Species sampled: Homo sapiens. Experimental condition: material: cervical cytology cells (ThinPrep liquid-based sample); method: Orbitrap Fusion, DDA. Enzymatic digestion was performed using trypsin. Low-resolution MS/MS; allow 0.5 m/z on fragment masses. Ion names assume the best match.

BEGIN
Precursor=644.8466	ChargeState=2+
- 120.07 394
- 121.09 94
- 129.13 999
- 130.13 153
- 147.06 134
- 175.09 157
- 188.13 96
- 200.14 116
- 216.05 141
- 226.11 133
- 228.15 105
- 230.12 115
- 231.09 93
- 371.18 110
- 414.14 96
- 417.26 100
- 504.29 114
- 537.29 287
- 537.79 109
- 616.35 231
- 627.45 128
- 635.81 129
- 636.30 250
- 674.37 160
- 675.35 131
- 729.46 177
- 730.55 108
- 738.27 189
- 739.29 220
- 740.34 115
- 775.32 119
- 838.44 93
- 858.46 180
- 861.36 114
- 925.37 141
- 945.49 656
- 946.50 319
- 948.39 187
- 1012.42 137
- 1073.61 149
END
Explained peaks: {"175.09": "y1 +R", "616.35": "y5", "729.46": "y6 +I", "858.46": "y7 +E", "945.49": "y8 +S", "1073.61": "y9 +K", "537.29": "y9++", "216.05": "b2 +NT", "414.14": "b4-NH3", "188.13": "a2", "635.81": "p-H2O++", "730.55": "y6 isotope", "946.50": "y8 isotope"}
Putative IDs:
1. NTKSEIAE[Methyl]LNR [probable]
Modifications: methylation on E8 | Formula: C53H93N17O20 | Calculated mass: 1287.6783 Da | Explained intensity: 36% | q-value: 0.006 | Neutral mass: 1287.679 Da | Stretches of unproven order: N1-T2, A7-N10